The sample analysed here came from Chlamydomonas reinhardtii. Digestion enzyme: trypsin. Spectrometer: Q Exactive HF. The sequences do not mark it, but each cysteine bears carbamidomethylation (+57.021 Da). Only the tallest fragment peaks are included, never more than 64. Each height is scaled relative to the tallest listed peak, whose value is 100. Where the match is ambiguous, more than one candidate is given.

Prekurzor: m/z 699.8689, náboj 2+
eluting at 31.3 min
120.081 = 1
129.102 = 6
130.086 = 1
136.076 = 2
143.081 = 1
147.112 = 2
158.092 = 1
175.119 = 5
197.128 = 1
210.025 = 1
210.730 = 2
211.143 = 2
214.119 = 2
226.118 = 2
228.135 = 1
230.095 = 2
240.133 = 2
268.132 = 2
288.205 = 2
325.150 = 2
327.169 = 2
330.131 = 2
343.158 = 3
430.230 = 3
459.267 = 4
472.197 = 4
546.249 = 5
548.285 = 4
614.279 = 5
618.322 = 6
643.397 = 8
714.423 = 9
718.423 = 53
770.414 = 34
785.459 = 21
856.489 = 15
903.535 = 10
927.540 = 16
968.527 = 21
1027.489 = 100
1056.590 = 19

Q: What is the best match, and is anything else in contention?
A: {"AAAEEAAAAAALNVR": "near certain, 98%"}

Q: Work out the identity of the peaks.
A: 143.081 (b(2)), 158.092 (y(1)-NH3), 175.119 (y(1)), 214.119 (b(3)), 325.150 (b(4)-H2O), 330.131 (internal-AEE), 343.158 (b(4)), 472.197 (b(5)), 614.279 (b(7)), 643.397 (y(6)), 714.423 (y(7)), 785.459 (y(8)), 856.489 (y(9)), 927.540 (y(10)), 1056.590 (y(11))